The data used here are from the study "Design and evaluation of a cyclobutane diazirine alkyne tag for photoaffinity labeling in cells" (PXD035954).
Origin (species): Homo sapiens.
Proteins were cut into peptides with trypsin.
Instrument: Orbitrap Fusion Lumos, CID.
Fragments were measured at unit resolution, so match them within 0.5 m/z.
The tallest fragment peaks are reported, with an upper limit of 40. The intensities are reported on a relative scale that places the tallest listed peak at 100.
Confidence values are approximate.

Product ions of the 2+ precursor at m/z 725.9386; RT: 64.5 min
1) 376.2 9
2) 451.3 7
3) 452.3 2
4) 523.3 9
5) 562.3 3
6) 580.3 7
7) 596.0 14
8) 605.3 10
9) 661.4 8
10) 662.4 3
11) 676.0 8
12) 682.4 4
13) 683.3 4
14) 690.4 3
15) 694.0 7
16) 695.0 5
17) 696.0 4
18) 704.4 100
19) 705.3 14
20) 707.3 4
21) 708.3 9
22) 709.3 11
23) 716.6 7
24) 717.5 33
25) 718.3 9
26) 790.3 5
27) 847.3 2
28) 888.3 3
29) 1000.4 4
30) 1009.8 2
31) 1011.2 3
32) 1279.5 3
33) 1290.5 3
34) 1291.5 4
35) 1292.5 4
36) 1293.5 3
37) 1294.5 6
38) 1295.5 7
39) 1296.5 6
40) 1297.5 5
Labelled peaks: y1 (451.3), y1 iso1 (452.3), b4 (790.3), b6 (1000.4)
Possible identities:
1. [TMTpro]-LENEIPK[TMTpro]: tentative
2. [TMTpro]-QDLELPK[TMTpro]: doubtful
3. [TMTpro]-M[Oxidation]AHVLQK[TMTpro]: doubtful
More than one sequence is compatible with the scan.